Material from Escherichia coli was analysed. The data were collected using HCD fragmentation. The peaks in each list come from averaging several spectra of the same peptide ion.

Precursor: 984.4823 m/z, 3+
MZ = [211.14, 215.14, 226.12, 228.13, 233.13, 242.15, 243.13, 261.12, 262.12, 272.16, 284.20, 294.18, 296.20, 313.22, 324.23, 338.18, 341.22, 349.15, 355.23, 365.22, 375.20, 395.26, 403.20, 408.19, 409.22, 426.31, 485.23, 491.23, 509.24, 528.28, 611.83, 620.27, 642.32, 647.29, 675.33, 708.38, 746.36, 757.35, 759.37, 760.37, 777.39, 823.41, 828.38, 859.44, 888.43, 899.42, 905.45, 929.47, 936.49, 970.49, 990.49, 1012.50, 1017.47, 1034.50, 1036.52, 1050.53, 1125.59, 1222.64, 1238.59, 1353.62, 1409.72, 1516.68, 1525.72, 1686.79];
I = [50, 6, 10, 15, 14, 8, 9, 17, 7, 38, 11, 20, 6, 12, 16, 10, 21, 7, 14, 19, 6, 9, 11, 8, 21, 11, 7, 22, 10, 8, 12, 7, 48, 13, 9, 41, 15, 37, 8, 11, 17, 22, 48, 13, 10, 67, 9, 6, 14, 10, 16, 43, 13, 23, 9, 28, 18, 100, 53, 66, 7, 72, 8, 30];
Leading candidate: SALMFN(deam)LQEPYFTWPLIAADGGYAFK
P(correct): 0.80
Other contenders: SALMFNLQ(deam)EPYFTWPLIAADGGYAFK (0.10)
Source protein: Maltose/maltodextrin-binding periplasmic protein (malE, P0AEX9); Species: Escherichia coli
Marked peaks (best match):
m/z 211.14: int. PL
m/z 233.13: int. PY-CO
m/z 242.15: int. LQ
m/z 261.12: int. PY
m/z 272.16: b3
m/z 294.18: y2
m/z 324.23: int. PLI
m/z 349.15: int. GGYA
m/z 365.22: y3
m/z 375.20: a4
m/z 395.26: int. PLIA
m/z 403.20: b4
m/z 408.19: int. PYF
m/z 509.24: int. PYFT
m/z 528.28: y4
m/z 611.83: y12++
m/z 642.32: y6
m/z 647.29: b6-H2O
m/z 757.35: y7
m/z 760.37: b7-H2O
m/z 828.38: y8
m/z 888.43: b8-H2O
m/z 899.42: y9
m/z 1012.50: y10
m/z 1017.47: b9-H2O
m/z 1125.59: y11
m/z 1222.64: y12